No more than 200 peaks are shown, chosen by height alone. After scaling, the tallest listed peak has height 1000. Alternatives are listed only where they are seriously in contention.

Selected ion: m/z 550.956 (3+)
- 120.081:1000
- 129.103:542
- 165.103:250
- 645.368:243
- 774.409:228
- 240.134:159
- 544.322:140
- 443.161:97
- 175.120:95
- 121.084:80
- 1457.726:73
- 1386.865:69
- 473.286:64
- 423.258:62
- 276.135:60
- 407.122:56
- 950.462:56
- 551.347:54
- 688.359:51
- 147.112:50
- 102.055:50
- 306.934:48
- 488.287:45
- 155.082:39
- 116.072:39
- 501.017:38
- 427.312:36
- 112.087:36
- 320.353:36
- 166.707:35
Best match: FQKESEKETANLAR
Confidence: 90%
Modified residues: none | Calculated mass: 1649.8373 Da | Bonds covered: 6 of 13
Fragment annotation: {"102.055": "E immonium", "112.087": "R-17 immonium", "120.081": "F immonium", "121.084": "F immonium 13C", "175.120": "y1", "276.135": "b2", "473.286": "y4", "544.322": "y5", "645.368": "y6", "688.359": "y12^2", "774.409": "y7"}

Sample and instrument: The sample: material: cell pellet. The peptides result from digestion with trypsin. Instrument of acquisition: Q Exactive.